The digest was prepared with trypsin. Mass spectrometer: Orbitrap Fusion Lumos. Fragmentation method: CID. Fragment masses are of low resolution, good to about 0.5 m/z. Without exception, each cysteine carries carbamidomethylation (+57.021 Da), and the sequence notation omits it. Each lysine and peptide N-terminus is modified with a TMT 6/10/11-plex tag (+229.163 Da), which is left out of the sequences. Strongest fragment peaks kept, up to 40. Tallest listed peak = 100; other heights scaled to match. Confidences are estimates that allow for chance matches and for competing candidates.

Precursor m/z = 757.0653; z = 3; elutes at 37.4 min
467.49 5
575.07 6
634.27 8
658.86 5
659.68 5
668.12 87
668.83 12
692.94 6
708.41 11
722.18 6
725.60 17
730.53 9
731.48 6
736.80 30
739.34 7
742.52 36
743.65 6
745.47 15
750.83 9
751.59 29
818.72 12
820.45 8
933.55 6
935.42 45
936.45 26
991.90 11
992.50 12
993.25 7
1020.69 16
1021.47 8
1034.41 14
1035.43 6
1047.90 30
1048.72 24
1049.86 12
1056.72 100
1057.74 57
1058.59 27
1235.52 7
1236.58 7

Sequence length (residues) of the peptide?
The peptide is 17 residues long.

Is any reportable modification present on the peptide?
No modification to report.

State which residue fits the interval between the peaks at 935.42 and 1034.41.
Observed difference: 98.99. Matching residue: valine (V). Residue mass: 99.07.

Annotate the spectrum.
* 668.12 = y(10)++
* 935.42 = b(7)
* 1047.90 = b(16)++
* 936.45 = b(7) 13C
* 725.60 = y(11)++
* 1034.41 = b(8)
* 992.50 = y(16)++
* 818.72 = y(13)++
* 668.83 = b(11)++
* 820.45 = b(6)
* 634.27 = b(4)
* 1235.52 = b(10)
* 933.55 = y(6)
* 1035.43 = b(8) 13C
* 575.07 = y(8)++
* 658.86 = y(10)-H2O++

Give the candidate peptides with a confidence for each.
GPSYGEDVSNTTTAQKR
Reliability: secure, 99%
Alternative assignments: -

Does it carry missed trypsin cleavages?
1, namely after K16.